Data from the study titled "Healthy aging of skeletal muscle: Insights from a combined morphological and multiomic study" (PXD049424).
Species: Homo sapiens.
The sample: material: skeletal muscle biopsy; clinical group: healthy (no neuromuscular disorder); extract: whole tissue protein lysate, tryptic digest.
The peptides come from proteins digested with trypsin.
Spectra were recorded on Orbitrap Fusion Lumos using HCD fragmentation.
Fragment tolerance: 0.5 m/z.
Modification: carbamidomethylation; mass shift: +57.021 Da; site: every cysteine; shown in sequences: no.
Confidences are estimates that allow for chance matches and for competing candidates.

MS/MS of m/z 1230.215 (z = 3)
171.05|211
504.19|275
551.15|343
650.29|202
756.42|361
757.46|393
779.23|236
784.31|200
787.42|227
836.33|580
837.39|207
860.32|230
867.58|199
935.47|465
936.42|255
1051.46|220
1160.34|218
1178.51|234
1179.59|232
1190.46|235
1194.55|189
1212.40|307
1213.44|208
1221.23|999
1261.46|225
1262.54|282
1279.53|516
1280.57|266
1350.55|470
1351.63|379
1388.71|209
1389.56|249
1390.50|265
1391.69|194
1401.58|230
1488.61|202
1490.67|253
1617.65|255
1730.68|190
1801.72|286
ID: THTLTVMTEEQ(deam)EDEGVYTCIATNEVGEVETSSK (fair)
Precursor neutral mass: 3687.623 Da
Ions assigned:
551.15 y5
650.29 y6
779.23 y7
836.33 y8
935.47 y9
1178.51 y11
1279.53 y12
1350.55 y13
171.05 b3++
784.31 b7
1401.58 b12
1801.72 b16
1261.46 y12-H2O
1262.54 y12-NH3
1488.61 a13
1617.65 a14
837.39 y8 isotope
936.42 y9 isotope
1280.57 y12 isotope
1351.63 y13 isotope